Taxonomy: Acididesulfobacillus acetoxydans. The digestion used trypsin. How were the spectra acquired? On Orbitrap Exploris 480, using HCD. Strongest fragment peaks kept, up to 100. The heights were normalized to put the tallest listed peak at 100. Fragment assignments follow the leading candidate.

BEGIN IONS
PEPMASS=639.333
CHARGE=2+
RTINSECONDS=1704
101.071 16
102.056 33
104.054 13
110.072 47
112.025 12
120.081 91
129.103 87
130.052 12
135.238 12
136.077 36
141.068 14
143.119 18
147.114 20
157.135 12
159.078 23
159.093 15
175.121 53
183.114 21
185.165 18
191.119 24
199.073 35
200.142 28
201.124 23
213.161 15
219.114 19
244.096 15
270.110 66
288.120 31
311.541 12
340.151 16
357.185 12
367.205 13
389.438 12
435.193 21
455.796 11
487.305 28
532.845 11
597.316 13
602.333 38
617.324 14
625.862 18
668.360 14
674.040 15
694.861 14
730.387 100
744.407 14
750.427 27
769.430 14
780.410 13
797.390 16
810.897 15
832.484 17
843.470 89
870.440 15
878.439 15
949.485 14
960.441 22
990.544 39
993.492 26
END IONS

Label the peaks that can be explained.
175.12 y1 +R
487.31 y4 +LAQ
602.33 y5 +D
730.39 y6 +Q
843.47 y7 +I
990.54 y8 +F
288.12 b3 +DTA
435.19 b4 +F
357.19 y3-NH3
199.07 b2-H2O
270.11 b3-H2O
101.07 immonium Q
120.08 immonium F

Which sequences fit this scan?
DTAFIQDLAQR
Estimated probability: 99%

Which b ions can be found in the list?
b3 and b4.

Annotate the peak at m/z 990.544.
Identity of m/z 990.544: y8 - the last 8 residues (FIQDLAQR), charge 1+.

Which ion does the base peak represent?
The ion y6 accounts for m/z 730.387: the last 6 residues (QDLAQR), charge 1+.

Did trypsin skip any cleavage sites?
None were missed.